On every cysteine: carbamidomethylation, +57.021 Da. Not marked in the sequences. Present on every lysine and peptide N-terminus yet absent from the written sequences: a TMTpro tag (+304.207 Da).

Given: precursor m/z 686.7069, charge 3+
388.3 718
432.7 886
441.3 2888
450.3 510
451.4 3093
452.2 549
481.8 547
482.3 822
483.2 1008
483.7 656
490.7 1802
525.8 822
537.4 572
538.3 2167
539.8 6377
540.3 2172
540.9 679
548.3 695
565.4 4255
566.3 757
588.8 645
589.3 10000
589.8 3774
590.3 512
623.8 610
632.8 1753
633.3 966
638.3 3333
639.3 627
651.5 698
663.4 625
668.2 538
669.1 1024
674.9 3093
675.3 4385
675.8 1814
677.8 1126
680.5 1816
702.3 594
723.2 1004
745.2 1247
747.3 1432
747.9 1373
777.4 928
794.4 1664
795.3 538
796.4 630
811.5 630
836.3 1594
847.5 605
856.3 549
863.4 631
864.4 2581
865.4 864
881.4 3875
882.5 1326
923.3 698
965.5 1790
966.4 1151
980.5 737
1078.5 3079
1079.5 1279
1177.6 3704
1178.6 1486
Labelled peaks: y5++ at 441.3, y1 at 451.4, y6-H2O++ at 481.8, b6++ at 483.2, y6++ at 490.7, y7-H2O++ at 538.3, b7++ at 539.8, y2-NH3 at 548.3, y2 at 565.4, y2 M+1 at 566.3, b8++ at 589.3, b9-H2O++ at 623.8, b9++ at 632.8, b3 at 638.3, b3 M+1 at 639.3, y3-NH3 at 663.4, y3 at 680.5, b11++ at 747.3, y4-NH3 at 777.4, y4 at 794.4, y5-H2O at 863.4, y5-NH3 at 864.4, y5-NH3 M+1 at 865.4, y5 at 881.4, y5 M+1 at 882.5, b6 at 965.5, b6 M+1 at 966.4, y6 at 980.5, b7 at 1078.5, b7 M+1 at 1079.5, b8 at 1177.6, b8 M+1 at 1178.6
Suggested sequence: IGYPDDIVSNDNK
Certainty: 0.99
Competing matches: -
Molecular formula: C78[13C]14H146N18[15N]4O30 | Mass error: +3.0 ppm | Explained intensity: 65% | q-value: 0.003 | Protein: Neprilysin (MME, F7H3Y6) | Protein positions: 480-492 | Observed mass: 2057.099 Da | Order taken from the database: I1-Y3, P4-D6

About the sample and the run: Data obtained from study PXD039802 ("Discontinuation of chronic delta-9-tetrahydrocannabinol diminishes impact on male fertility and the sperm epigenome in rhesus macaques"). Sample organism: Macaca mulatta. Experimental condition: run type: fraction series; material: seminal fluid; mixed conditions: pre-THC, moderate THC, heavy THC and post-discontinuation samples plus pooled reference. The protease used was trypsin. The mass spectrometer was Orbitrap Fusion. Fragment m/z values are accurate only to about 0.5.